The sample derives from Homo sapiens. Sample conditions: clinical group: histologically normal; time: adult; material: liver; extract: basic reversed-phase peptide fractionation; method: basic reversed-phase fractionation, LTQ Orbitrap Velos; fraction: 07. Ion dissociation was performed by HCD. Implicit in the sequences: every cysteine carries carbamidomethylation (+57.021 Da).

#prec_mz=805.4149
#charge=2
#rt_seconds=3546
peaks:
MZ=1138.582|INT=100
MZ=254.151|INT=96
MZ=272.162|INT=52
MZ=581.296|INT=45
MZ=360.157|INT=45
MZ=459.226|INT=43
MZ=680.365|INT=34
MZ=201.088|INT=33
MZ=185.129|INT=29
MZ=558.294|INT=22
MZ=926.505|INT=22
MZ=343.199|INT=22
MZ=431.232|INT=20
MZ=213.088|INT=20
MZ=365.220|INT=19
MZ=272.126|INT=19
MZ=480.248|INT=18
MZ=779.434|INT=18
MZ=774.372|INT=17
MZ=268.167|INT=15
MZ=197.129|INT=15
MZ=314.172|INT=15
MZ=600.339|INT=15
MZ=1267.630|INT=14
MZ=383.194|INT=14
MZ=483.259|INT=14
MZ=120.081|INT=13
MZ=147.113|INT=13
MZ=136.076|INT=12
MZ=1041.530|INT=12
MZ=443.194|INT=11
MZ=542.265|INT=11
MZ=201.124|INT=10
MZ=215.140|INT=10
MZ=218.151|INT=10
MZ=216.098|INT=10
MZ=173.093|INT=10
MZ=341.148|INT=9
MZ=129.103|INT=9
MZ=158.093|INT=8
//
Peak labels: imm. F at 120.081, y1-H2O at 129.103, y1 at 147.113, AE-CO internal at 173.093, LA internal at 185.129, AE internal at 201.088, y2-NH3 at 201.124, PD internal at 213.088, y2 at 218.151, b3-H2O at 254.151, b3 at 272.162, LAE internal at 314.172, b4 at 343.199, PDF internal at 360.157, y3 at 365.220, PDFV internal at 459.226, y4 at 480.248, PDFVV internal at 558.294, y5 at 581.296, y6 at 680.365, y7 at 779.434, y8 at 926.505, y9 at 1041.530, y10 at 1138.582, y11 at 1267.630
Assignment: ASLAEPDFVVTDFAK (high)
Modifications: none; Chemical formula: C74H112N16O24; Calculated monoisotopic mass: 1608.8035 Da; Mass error: +7.3 ppm; Explained intensity: 78%; Backbone bonds with an ion: 12 of 14; From protein: Ubiquitin-like modifier-activating enzyme 1 (UBA1, P22314); Residues: 308-322; Precursor neutral mass: 1608.815 Da; Order taken from the database: A1-L3